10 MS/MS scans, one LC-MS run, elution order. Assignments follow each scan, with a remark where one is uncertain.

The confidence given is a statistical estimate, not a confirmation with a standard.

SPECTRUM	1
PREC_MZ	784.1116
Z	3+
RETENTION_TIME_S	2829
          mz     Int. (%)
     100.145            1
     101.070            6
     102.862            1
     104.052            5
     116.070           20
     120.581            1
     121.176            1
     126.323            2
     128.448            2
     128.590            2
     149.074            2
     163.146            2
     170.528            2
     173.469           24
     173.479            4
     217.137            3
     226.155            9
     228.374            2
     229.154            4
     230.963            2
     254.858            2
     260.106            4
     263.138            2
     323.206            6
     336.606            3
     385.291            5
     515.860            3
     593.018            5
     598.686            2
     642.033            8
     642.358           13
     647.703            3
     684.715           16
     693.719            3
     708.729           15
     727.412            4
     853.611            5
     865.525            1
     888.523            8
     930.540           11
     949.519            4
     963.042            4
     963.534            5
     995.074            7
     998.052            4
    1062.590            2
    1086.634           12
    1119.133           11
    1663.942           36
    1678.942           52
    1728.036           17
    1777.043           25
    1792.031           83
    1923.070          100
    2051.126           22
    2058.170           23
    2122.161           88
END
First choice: KPPKPVSKMRMATPLLM(+15.99)QALP
Confidence: 45%
Could also be: KPPKPVSKMRM(+15.99)ATPLLMQALP (25%); KPPKPVSKM(+15.99)RMATPLLMQALP (20%)
What each peak is for the leading candidate: y1+ = 116.07 | y2+ = 229.15 | b2+ = 226.16 | b3+ = 323.21 | b16++ = 888.52 | b17+ = 1923.07 | b18+ = 2051.13 | b19+ = 2122.16 | b19-CH4SO+ = 2058.17 | immonium Q = 101.07 | immonium M = 104.05

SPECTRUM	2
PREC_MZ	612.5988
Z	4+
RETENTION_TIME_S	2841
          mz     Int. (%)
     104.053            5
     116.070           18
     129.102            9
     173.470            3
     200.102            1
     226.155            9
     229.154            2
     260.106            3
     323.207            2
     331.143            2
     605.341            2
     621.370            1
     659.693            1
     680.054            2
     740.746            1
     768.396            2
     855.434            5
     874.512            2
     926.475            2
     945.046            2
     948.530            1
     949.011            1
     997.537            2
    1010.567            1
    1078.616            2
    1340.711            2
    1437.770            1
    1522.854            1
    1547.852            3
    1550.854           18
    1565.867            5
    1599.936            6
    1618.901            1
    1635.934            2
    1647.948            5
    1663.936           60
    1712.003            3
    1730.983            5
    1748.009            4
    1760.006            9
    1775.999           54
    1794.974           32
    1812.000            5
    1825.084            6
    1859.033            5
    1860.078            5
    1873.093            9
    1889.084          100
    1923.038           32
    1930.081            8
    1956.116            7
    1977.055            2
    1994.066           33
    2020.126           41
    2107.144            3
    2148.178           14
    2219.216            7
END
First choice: PKPPKPVSKMRM(+15.99)ATPLLMQALP
Confidence: 45%
Could also be: PKPPKPVSKM(+15.99)RMATPLLMQALP (40%)
What each peak is for the leading candidate: y1+ = 116.07 | y2+ = 229.15 | b2+ = 226.16 | b3+ = 323.21 | b14+ = 1565.87 | b16+ = 1776.00 | b17+ = 1889.08 | b17++ = 945.05 | b18+ = 2020.13 | b18++ = 1010.57 | b19+ = 2148.18 | b20+ = 2219.22 | y12-NH3+ = 1340.71 | y19-H2O+ = 2107.14 | b14-H2O+ = 1547.85 | b16-CH4SO+ = 1712.00 | b17-CH4SO+ = 1825.08 | b18-CH4SO+ = 1956.12 | a16+ = 1748.01 | QA internal = 200.10 | MQ internal = 260.11 | MQA internal = 331.14 | immonium M = 104.05

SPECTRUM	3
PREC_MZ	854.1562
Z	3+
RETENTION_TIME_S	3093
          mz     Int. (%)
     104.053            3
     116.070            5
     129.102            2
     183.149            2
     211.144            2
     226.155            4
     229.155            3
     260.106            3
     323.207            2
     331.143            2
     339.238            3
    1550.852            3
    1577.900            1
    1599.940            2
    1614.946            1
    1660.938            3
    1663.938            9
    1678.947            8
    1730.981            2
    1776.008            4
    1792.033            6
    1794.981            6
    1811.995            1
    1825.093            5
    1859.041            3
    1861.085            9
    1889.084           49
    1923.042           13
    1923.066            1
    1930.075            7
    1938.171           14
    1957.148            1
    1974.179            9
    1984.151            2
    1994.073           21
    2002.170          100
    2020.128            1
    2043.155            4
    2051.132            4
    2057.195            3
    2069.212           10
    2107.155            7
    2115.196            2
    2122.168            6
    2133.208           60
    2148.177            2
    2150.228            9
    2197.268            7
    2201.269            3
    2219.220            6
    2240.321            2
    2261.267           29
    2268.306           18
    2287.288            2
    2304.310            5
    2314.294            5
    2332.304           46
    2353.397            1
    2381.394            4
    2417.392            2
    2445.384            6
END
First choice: LPKPPKPVSKM(+15.99)RMATPLLMQALP
Confidence: 55%
Could also be: LPKPPKPVSKMRM(+15.99)ATPLLMQALP (45%)
What each peak is for the leading candidate: y1+ = 116.07 | y2+ = 229.16 | b2+ = 211.14 | b3+ = 339.24 | b14+ = 1577.90 | b15+ = 1678.95 | b16+ = 1776.01 | b17+ = 1889.08 | b18+ = 2002.17 | b19+ = 2133.21 | b20+ = 2261.27 | b21+ = 2332.30 | b22+ = 2445.38 | y19-H2O+ = 2107.16 | b15-CH4SO+ = 1614.95 | b15-H2O+ = 1660.94 | b17-CH4SO+ = 1825.09 | b18-CH4SO+ = 1938.17 | b18-H2O+ = 1984.15 | b19-CH4SO+ = 2069.21 | b19-H2O+ = 2115.20 | b20-CH4SO+ = 2197.27 | b21-CH4SO+ = 2268.31 | b21-H2O+ = 2314.29 | b22-CH4SO+ = 2381.39 | a2+ = 183.15 | a17+ = 1861.09 | a18+ = 1974.18 | a21+ = 2304.31 | a22+ = 2417.39 | PK internal = 226.16 | MQ internal = 260.11 | PKP internal = 323.21 | MQA internal = 331.14 | immonium M = 104.05

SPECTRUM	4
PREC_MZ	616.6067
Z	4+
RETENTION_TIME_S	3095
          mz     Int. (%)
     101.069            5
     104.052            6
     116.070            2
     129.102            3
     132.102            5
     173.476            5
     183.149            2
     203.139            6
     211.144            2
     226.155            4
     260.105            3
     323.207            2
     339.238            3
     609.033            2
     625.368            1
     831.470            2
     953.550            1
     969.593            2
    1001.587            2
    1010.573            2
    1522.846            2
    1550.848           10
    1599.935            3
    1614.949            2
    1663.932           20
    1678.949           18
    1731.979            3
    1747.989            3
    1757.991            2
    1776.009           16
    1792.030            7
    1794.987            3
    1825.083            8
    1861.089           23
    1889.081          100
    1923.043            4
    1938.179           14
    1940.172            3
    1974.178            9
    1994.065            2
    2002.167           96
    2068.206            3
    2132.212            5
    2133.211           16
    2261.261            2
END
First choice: LPKPPKPVSKMRM(+15.99)ATPLLMQAL
Confidence: 45%
Could also be: LPKPPKPVSKM(+15.99)RMATPLLMQAL (45%)
What each peak is for the leading candidate: y1+ = 132.10 | y2+ = 203.14 | b2+ = 211.14 | b3+ = 339.24 | b15+ = 1678.95 | b16+ = 1776.01 | b17+ = 1889.08 | b18+ = 2002.17 | b18++ = 1001.59 | b19+ = 2133.21 | b20+ = 2261.26 | b15-CH4SO+ = 1614.95 | b15-NH3++ = 831.47 | b16-H2O+ = 1757.99 | b17-CH4SO+ = 1825.08 | b18-CH4SO+ = 1938.18 | a2+ = 183.15 | a17+ = 1861.09 | a18+ = 1974.18 | PK internal = 226.16 | MQ internal = 260.11 | PKP internal = 323.21 | immonium M = 104.05

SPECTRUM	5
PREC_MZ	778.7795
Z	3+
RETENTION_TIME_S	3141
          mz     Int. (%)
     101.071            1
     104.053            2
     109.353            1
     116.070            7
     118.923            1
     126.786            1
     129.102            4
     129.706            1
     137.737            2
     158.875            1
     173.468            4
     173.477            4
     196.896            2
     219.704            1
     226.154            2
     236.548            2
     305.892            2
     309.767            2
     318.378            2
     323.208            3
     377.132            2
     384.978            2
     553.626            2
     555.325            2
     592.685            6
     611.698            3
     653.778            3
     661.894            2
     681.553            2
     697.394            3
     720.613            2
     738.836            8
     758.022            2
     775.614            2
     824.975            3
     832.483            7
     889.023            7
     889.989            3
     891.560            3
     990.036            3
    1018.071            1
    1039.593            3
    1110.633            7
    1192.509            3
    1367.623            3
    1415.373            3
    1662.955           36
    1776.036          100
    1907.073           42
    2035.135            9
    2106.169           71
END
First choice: KPPKPVSKMRMATPLLMQALP
Confidence: 90%
Could also be: none close
Elemental formula: C105H184N28O25S3
What each peak is: y1+ = 116.07 | b2+ = 226.15 | b3+ = 323.21 | b15+ = 1662.96 | b16+ = 1776.04 | b17+ = 1907.07 | b18+ = 2035.14 | b18++ = 1018.07 | b19+ = 2106.17 | immonium Q = 101.07 | immonium M = 104.05

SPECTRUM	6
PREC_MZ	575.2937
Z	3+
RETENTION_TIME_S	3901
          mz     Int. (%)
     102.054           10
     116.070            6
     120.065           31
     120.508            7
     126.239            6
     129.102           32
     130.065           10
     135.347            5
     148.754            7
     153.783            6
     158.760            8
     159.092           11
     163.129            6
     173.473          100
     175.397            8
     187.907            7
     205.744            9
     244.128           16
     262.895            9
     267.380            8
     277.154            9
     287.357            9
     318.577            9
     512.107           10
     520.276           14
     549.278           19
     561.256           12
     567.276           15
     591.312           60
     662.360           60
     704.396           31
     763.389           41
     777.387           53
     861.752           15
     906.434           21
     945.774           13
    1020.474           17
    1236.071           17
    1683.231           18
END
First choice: KDYIALNEDLRSWT
Confidence: 50%
Could also be: KDYLALNEDLRSWT (50%)
What each peak is for the leading candidate: y1+ = 120.07 | y4+ = 549.28 | y5+ = 662.36 | y6+ = 777.39 | y7+ = 906.43 | y8+ = 1020.47 | y9++ = 567.28 | b2+ = 244.13 | b4+ = 520.28 | b5+ = 591.31 | b6+ = 704.40 | y1-H2O+ = 102.05 | YI internal = 277.15 | immonium W = 159.09

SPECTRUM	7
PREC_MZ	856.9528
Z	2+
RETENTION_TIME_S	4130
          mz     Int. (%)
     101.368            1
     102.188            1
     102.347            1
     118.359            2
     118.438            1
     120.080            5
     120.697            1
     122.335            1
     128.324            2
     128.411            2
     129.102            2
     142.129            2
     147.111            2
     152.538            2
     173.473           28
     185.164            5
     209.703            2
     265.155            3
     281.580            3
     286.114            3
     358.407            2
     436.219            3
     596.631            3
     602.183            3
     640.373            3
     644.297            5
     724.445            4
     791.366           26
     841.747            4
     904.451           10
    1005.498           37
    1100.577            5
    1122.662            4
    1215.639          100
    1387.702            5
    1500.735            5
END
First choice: VINGNPITIFQERDP
Confidence: 90%
Could also be: none close
Elemental formula: C76H121N21O24
What each peak is: y5+ = 644.30 | y6+ = 791.37 | y7+ = 904.45 | y8+ = 1005.50 | y10+ = 1215.64 | y13+ = 1500.74 | y9-H2O+ = 1100.58 | a2+ = 185.16 | NGN internal = 286.11 | immonium F = 120.08

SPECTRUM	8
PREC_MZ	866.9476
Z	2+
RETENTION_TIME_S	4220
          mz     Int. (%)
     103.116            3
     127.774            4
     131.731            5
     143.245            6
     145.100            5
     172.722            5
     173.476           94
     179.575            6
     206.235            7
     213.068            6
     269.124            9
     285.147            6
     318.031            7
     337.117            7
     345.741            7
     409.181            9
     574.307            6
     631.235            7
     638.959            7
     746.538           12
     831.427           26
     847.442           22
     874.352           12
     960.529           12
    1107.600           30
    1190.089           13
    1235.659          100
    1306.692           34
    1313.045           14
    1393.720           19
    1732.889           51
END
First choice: APGNSAGAFLIRESETL
Confidence: 90%
Could also be: none close
Elemental formula: C75H121N21O26
What each peak is: y7+ = 847.44 | y8+ = 960.53 | y9+ = 1107.60 | y11+ = 1235.66 | y12+ = 1306.69 | y13+ = 1393.72 | y16++ = 831.43 | b5-H2O+ = 409.18 | PGN internal = 269.12

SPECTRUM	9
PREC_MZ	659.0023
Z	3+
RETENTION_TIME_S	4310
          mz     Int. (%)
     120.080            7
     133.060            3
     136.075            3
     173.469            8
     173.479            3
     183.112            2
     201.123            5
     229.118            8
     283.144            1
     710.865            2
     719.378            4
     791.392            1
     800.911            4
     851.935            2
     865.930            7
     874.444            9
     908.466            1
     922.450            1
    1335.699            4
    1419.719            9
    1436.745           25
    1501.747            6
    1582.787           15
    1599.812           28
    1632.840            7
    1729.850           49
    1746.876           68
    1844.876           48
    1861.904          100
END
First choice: IDFYTSITRARFEELN
Confidence: 99%
Could also be: none close
Elemental formula: C89H135N23O28
What each peak is: y1+ = 133.06 | y11+ = 1335.70 | y12+ = 1436.75 | y13+ = 1599.81 | y14+ = 1746.88 | y15+ = 1861.90 | b2+ = 229.12 | b13++ = 800.91 | b14+ = 1729.85 | y12-NH3+ = 1419.72 | y15-NH3+ = 1844.88 | y15-H2O++ = 922.45 | b13-H2O+ = 1582.79 | a2+ = 201.12 | immonium F = 120.08 | immonium Y = 136.08

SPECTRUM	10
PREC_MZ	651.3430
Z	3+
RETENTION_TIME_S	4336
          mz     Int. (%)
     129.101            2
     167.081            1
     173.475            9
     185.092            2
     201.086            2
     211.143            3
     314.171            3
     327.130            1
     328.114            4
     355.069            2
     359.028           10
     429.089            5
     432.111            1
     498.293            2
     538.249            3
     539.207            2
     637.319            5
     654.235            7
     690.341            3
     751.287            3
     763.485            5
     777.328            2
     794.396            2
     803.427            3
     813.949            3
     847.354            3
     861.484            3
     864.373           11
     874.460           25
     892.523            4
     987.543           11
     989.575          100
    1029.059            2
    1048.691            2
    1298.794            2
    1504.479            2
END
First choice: DPNPDDPLVPEIARIYK
Confidence: 99%
Could also be: none close
Elemental formula: C88H138N22O28
What each peak is: y6+ = 763.49 | y7+ = 892.52 | y8+ = 989.58 | y11+ = 1298.79 | b3+ = 327.13 | b5+ = 539.21 | b6+ = 654.24 | b7+ = 751.29 | b8+ = 864.37 | y1-H2O+ = 129.10 | b8-NH3+ = 847.35 | a2+ = 185.09 | PL internal = 211.14 | EIA internal = 314.17 | PDD internal = 328.11 | PDDPL internal = 538.25 | PDDPLV internal = 637.32

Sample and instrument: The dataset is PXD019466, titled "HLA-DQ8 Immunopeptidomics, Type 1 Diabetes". Sample organism: Homo sapiens. Peptides presented by HLA-DQ8 were immunopurified from one EBV-transformed B lymphoblastoid cell line to identify linear, spliced and modified peptides. The design is a single sample split into HPLC fractions, with no comparison between conditions. Recorded for this sample: material: B lymphoblastoid cells (EBV-transformed), HLA-DQ8 immunopurified peptides; extract: anti-HLA-DQ immunoaffinity, acid elution. Protease treatment was omitted before the peptides were measured. Mass spectrometer: Orbitrap Fusion.